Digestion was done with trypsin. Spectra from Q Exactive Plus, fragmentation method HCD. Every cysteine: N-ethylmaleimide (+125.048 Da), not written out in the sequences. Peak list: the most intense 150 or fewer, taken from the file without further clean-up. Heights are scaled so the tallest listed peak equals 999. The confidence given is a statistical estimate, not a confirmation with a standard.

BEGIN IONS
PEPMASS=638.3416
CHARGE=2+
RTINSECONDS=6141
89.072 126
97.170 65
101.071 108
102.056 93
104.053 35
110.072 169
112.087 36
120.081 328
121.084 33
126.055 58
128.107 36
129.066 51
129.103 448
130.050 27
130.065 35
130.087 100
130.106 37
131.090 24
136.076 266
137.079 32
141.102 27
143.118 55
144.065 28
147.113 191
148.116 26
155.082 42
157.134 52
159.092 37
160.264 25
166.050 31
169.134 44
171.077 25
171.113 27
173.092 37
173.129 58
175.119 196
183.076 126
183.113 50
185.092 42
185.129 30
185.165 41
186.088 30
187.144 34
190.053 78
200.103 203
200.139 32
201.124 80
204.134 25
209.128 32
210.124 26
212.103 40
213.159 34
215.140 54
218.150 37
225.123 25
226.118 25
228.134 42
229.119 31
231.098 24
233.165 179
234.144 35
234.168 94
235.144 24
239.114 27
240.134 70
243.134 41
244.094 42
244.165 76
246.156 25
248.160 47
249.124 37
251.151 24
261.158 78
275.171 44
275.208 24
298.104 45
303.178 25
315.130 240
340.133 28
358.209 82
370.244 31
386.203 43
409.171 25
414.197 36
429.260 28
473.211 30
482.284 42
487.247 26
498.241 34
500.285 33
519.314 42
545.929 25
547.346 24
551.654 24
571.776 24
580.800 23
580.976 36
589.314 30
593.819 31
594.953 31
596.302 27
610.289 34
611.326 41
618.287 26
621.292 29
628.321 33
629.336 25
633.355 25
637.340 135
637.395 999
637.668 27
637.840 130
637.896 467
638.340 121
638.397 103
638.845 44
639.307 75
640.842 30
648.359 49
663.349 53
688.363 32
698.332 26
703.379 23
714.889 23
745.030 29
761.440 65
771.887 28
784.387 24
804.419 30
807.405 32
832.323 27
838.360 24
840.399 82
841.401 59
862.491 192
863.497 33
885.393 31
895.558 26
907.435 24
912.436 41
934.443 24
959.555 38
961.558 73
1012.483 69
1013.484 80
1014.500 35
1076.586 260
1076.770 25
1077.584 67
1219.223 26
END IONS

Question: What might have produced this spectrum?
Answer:
#1 AQDVTLESAITK [99%]

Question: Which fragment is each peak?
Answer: 129.103 is y1-H2O, 1076.586 is y10, 315.130 is b3, 200.103 is b2, 862.491 is y8, 147.113 is y1, 183.076 is b2-NH3, 638.340 is prec(2+), 101.071 is Q immonium, 130.087 is y1-NH3, 102.056 is E immonium, 961.558 is y9, 1077.584 is y10 13C, 761.440 is y7, 648.359 is y6, 248.160 is y2, 298.104 is b3-NH3, 638.845 is prec(2+) 13C, 386.203 is a4, 519.314 is y5, 414.197 is b4, 863.497 is y8 13C, 593.819 is y11-H2O(2+), 148.116 is y1 13C, 629.336 is prec-H2O(2+), 131.090 is y1-NH3 13C

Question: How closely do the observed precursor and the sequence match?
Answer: Computed m/z 638.3432, giving -2.5 ppm error.

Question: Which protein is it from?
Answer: Complex I assembly factor Egm, mitochondrial (Egm, Q5U117), residues 392 to 403.

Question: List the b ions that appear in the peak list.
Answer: b2, b3 and b4.